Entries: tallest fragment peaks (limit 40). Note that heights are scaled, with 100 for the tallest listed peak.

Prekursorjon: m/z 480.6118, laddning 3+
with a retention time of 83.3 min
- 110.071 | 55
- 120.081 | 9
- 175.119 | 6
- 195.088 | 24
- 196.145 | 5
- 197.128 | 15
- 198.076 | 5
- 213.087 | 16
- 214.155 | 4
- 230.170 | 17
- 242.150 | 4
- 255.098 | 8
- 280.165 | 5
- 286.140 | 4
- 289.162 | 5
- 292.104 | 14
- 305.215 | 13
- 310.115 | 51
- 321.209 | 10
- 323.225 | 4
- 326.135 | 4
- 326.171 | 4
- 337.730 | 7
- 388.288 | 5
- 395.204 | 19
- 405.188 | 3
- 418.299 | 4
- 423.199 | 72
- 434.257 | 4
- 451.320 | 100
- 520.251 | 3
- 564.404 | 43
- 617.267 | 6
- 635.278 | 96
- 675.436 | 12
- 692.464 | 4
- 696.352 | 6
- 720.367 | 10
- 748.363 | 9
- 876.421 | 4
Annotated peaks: y1 at 451.320; y2 at 564.404; y3 at 692.464; b2 at 195.088; b3 at 310.115; b4 at 423.199; b5 at 520.251; b6 at 635.278; b7 at 748.363; b8 at 876.421; y3-NH3 at 675.436; b3-H2O at 292.104; b4-H2O at 405.188; b6-H2O at 617.267; a4 at 395.204; a7 at 720.367; int. PD at 213.087; int. IQ-CO at 214.155; int. IQ at 242.150; int. GDL at 286.140; int. DLP at 326.171; imm(H) at 110.071; intact tag at 305.215
Candidates: {"HGDLPDIQIK[+304.2071]": "99%"}
Modifications: a TMTpro tag on K10
Chemical formula: C58[13C]7H107N15[15N]2O19
Monoisotopic mass: 1438.8105 Da
Intensity explained: 83%
Bonds covered: 8 of 9
Measured neutral mass: 1438.814 Da

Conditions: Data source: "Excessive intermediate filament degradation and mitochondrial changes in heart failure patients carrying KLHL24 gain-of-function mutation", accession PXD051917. Species: Homo sapiens. The peptides result from digestion with trypsin. The spectra come from Orbitrap Exploris 480, and fragmentation was by HCD.